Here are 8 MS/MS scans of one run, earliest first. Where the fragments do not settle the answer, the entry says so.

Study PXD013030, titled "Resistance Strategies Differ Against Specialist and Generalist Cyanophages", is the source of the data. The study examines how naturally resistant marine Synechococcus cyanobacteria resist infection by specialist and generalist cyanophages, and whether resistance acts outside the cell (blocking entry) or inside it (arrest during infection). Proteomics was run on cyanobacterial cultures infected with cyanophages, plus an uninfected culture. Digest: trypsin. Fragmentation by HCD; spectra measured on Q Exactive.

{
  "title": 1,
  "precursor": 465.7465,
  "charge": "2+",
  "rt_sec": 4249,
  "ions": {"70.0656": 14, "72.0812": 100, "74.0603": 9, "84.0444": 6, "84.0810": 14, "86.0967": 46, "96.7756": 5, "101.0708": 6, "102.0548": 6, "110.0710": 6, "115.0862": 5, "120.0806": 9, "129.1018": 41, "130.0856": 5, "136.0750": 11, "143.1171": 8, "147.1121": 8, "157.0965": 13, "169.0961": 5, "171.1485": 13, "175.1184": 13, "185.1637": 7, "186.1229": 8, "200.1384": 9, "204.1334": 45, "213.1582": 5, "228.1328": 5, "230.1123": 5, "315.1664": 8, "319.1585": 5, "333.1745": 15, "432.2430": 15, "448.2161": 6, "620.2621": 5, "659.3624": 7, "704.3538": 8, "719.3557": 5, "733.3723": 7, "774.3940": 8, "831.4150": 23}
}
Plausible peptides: {"VGDNLVE[Carbamidomethyl]K": "70%"}
Measured neutral mass: 929.478 Da
Peak identities: 72.0812 immonium V, 84.0810 immonium K-NH3, 86.0967 immonium L/I, 129.1018 a2, 130.0856 y1-NH3, 147.1121 y1, 157.0965 b2, 185.1637 LV-CO internal, 200.1384 NL-CO internal, 213.1582 LV internal, 228.1328 NL internal, 315.1664 y2-H2O, 333.1745 y2, 432.2430 y3, 659.3624 y5, 774.3940 y6, 831.4150 y7

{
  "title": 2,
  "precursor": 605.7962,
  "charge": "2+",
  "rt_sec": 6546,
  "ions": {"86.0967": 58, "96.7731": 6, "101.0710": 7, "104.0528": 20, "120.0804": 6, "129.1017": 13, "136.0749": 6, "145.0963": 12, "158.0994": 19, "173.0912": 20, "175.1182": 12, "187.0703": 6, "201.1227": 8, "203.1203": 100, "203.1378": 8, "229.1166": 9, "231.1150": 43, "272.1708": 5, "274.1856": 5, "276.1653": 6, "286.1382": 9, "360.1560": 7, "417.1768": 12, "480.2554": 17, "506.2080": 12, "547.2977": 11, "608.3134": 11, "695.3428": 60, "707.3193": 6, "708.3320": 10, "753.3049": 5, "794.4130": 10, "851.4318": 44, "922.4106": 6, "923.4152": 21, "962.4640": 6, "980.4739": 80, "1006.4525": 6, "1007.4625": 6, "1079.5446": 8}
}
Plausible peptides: {"MVEGVSQGFTR": "99%"}
Measured neutral mass: 1209.578 Da
Peak identities: 101.0710 immonium Q, 104.0528 immonium M, 120.0804 immonium F, 175.1182 y1, 187.0703 EG internal, 201.1227 VE-CO internal, 203.1203 a2, 229.1166 VE internal, 231.1150 b2, 276.1653 y2, 286.1382 VEG internal, 360.1560 b3, 417.1768 b4, 480.2554 y4, 608.3134 y5, 695.3428 y6, 794.4130 y7, 851.4318 y8, 962.4640 y9-H2O, 980.4739 y9, 1079.5446 y10

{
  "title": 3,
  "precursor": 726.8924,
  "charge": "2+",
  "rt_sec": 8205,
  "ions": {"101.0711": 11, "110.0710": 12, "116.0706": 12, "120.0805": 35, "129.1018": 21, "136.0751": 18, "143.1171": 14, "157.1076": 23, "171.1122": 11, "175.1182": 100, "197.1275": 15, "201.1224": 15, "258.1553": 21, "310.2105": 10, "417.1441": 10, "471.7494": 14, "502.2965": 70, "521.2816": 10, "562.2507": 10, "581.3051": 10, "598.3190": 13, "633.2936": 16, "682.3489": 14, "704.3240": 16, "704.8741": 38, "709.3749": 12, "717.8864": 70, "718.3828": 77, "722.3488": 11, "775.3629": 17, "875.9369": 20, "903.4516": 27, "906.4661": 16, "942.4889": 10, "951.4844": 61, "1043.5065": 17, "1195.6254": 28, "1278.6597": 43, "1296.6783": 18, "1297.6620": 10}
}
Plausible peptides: {"RTPPELAADIVDR": "85%"}
Measured neutral mass: 1451.770 Da
Peak identities: 157.1076 y1-H2O, 175.1182 y1, 258.1553 b2, 502.2965 y4, 581.3051 b5, 598.3190 y11^2, 717.8864 precursor-H2O^2, 718.3828 precursor-NH3^2, 951.4844 b9, 1195.6254 y11, 1278.6597 b12, 1296.6783 y12

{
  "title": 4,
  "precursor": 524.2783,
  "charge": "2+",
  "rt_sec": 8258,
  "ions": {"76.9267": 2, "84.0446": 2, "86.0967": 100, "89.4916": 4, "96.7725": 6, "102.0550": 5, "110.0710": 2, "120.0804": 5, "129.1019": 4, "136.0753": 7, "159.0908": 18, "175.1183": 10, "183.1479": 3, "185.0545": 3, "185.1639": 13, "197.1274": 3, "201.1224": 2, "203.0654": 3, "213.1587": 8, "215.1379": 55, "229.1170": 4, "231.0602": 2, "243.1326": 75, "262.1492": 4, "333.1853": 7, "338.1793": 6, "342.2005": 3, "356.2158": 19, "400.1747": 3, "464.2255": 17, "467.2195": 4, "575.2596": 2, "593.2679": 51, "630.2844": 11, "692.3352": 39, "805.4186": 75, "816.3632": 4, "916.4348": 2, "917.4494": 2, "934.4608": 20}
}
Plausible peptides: no peptide assigned
Measured neutral mass: 1046.542 Da

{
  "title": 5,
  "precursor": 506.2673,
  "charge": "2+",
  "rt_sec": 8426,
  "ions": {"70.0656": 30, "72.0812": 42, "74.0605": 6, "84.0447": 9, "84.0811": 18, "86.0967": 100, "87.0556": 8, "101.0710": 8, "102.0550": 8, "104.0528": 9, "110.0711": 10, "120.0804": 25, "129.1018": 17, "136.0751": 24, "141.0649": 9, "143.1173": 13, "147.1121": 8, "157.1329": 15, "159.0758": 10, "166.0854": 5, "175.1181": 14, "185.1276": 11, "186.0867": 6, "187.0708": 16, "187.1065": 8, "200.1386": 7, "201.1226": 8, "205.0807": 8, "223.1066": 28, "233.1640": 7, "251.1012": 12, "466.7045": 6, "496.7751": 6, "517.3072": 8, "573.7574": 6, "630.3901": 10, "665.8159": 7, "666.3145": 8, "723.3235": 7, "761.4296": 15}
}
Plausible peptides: {"SYMLQLTR": "75%"}
Measured neutral mass: 1010.520 Da
Peak identities: 74.0605 immonium T, 84.0447 immonium Q-NH3, 86.0967 immonium L/I, 101.0710 immonium Q, 104.0528 immonium M, 136.0751 immonium Y, 175.1181 y1, 223.1066 a2, 251.1012 b2, 517.3072 y4, 630.3901 y5, 761.4296 y6

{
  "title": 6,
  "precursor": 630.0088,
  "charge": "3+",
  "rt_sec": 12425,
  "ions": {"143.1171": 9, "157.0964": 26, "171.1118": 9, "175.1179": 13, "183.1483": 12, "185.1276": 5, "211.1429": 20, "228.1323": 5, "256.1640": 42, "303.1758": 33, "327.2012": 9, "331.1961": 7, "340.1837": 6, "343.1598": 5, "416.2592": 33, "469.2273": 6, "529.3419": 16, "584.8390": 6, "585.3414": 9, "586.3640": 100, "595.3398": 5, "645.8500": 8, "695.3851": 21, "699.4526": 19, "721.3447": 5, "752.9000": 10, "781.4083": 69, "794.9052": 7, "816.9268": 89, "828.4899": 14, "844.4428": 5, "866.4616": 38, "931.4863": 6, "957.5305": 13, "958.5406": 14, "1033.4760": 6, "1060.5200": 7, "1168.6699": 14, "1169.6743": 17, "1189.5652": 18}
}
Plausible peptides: {"GVVAGDRPQRLAETLQR, carrying a sodium ion in place of a proton (+21.982 Da) at an undetermined site": "90%"}
Measured neutral mass: 1887.005 Da
Peak identities: 143.1171 VA-CO internal, 157.0964 b2, 171.1118 VA internal, 175.1179 y1, 185.1276 LA internal, 228.1323 VAG internal, 256.1640 b3, 303.1758 y2, 327.2012 b4, 343.1598 VAGD internal, 416.2592 y3, 695.3851 y11^2, 752.9000 y12^2, 781.4083 y13^2, 816.9268 y14^2, 866.4616 y15^2

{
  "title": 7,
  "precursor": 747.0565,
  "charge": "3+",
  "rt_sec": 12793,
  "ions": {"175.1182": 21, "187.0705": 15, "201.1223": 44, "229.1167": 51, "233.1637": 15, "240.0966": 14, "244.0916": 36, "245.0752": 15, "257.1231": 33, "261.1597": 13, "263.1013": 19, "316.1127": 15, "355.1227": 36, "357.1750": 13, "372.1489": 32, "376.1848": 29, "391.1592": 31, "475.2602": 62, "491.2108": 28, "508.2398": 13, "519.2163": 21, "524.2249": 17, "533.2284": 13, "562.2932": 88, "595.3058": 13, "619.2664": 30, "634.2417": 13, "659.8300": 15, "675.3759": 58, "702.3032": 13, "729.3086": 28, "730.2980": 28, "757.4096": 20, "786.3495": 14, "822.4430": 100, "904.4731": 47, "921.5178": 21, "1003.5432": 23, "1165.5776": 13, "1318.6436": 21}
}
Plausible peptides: {"AVDKTELMIADEVFLSGTAAR at M+2": "90%"}
Measured neutral mass: 2238.148 Da (M+2 peak)
Peak identities: 175.1182 y1, 316.1127 ADE internal, 376.1848 EVF internal, 475.2602 y5, 491.2108 DEVF internal, 562.2932 y6, 675.3759 y7, 757.4096 b7, 822.4430 y8, 921.5178 y9, 1165.5776 y11

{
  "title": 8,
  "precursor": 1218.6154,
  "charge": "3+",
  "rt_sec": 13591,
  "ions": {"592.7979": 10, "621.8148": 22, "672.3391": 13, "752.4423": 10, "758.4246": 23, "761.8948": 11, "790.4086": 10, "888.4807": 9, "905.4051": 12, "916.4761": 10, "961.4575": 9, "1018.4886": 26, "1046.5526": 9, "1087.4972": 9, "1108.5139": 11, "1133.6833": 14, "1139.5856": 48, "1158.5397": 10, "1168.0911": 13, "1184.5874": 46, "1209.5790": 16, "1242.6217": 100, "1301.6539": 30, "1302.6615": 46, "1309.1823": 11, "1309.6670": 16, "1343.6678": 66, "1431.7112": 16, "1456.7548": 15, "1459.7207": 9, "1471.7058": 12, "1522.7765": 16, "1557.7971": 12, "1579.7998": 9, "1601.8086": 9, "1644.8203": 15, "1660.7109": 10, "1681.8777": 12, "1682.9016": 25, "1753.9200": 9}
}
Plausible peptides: {"AVGFGDDDFGKPIVAIANGYSTITPC[Carbamidomethyl]NIGLNDLAR at M+2": "45%", "AVGFGDDDFGKPIVAIAN[Deamidated]GYSTITPC[Carbamidomethyl]NIGLNDLAR at M+1": "10%"}
Deamidation and a 13C precursor both add about 1 Da.
Measured neutral mass: 3652.824 Da (M+2 peak)
Peak identities for the leading candidate: 621.8148 y11^2, 672.3391 y12^2, 1242.6217 y11, 1343.6678 y12, 1456.7548 y13, 1471.7058 b15-H2O, 1557.7971 y14, 1644.8203 y15